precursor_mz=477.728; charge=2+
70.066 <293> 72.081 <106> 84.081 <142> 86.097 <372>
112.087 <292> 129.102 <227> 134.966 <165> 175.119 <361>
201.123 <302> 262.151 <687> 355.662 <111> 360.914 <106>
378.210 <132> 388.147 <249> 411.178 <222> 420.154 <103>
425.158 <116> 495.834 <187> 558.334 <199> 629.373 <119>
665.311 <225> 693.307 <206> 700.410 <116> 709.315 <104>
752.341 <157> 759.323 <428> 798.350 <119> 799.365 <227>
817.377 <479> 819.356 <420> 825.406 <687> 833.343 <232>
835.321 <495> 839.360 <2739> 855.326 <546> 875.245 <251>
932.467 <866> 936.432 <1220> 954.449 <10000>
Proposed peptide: RLEM[Oxidation]M[Oxidation]SR
Estimated confidence: 90%
PTMs: oxidation on M4 and oxidation on M5 | Molecular formula: C36H67N13O13S2 | Cleavages seen: 3 of 6 | Protein's organism: Nitrososphaera viennensis | Precursor neutral mass: 953.441 Da
Assigned peaks: 175.119 y1; 262.151 y2; 798.350 y6; 693.307 b5; 665.311 a5; 954.449 prec; 86.097 Imm-L/I; 112.087 Imm-R-NH3

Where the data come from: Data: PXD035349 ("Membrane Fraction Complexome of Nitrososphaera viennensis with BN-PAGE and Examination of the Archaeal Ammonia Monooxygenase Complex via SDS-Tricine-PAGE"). The sample was obtained from Nitrososphaera viennensis EN76. The peptides come from proteins digested with trypsin. The mass spectrometer used for acquisition was Q Exactive HF. Charge deconvolution was applied to those fragments whose charge was readable.